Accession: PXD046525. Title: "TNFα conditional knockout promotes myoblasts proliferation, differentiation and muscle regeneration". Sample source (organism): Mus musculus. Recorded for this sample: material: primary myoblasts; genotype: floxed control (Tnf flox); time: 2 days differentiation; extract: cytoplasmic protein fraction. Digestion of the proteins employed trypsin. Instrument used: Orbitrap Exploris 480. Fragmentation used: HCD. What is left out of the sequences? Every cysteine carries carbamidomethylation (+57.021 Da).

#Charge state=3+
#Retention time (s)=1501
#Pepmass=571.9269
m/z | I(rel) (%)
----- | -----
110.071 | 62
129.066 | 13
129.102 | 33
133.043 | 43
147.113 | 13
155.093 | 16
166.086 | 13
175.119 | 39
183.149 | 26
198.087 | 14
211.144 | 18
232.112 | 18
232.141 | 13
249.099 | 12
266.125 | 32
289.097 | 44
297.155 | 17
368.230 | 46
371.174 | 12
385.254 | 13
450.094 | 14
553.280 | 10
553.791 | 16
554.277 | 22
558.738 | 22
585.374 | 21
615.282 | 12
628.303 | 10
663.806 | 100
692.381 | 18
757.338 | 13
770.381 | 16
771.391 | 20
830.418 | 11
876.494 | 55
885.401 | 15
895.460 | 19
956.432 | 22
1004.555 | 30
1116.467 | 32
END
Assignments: 175.119 [y1 +R], 232.141 [y2 +G], 628.303 [y5 +CVH], 757.338 [y6 +E], 885.401 [y7 +Q], 956.432 [y8 +A], 1116.467 [y9 +C], 558.738 [y9++], 615.282 [y10++ +L], 663.806 [y11++ +P], 129.066 [b2 +GA], 289.097 [b3 +C], 183.149 [int. PL-CO], 211.144 [int. PL], 371.174 [int. PLC], 110.071 [imm H], 133.043 [imm C(cam)]
Top hit: GACVPLCAQECVHGR, high
Modifications: only the fixed ones
Theoretical neutral mass: 1712.7545 Da
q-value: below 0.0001
Organism: Mus musculus
Neutral mass: 1712.759 Da
Order not fixed by the main ion series: G1-A2, C11-H13